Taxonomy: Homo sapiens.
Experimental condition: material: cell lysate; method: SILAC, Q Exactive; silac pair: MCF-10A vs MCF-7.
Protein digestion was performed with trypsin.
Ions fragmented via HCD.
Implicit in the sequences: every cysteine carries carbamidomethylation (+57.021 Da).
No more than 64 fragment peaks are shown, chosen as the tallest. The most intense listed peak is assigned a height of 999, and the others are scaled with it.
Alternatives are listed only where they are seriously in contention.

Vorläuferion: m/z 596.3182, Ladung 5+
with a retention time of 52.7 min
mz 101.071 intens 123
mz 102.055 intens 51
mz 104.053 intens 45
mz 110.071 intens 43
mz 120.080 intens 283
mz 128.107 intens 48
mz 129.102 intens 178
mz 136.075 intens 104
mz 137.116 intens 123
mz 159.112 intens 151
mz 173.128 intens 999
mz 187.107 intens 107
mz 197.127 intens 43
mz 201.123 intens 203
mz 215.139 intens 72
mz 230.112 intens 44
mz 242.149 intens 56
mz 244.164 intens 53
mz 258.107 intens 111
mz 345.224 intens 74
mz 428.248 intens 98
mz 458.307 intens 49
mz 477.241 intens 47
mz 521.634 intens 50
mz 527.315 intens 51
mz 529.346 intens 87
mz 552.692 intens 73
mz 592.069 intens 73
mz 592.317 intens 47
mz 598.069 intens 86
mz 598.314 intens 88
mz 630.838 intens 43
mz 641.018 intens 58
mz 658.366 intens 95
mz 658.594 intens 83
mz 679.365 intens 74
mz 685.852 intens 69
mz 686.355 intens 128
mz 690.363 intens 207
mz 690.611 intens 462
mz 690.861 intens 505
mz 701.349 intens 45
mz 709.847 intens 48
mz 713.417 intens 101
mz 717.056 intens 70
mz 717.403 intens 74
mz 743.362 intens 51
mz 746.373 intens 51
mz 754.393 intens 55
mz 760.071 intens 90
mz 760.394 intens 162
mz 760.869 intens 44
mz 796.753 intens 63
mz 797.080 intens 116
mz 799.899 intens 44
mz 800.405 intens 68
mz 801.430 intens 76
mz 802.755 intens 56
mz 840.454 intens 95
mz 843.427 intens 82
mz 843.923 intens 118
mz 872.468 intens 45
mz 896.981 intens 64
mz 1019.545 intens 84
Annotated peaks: 173.128: a2, 201.123: b2, 101.071: immonium Q, 136.075: immonium Y, 840.454: y21^3+, 760.071: y19^3+, 598.314: y15^3+, 529.346: y5, 679.365: y17^3+, 345.224: y3, 717.056: y18^3+, 896.981: y15^2+, 641.018: y16^3+, 802.755: y20^3+, 102.055: immonium E, 521.634: y13^3+, 458.307: y4
Call: SIQEIQELDKDDESLRKYKEALLGR picked at isotope +1
Assignment confidence: highly likely
Runners-up: none close
Molecular formula: C128H214N36O45 | Calculated monoisotopic mass: 2975.5564 Da | Intensity explained: 33% | Backbone bonds with an ion: 12 of 24 | Source protein: Rho GDP-dissociation inhibitor 1 (ARHGDIA, P52565) | Precursor neutral mass: 2976.555 Da (M+1 peak)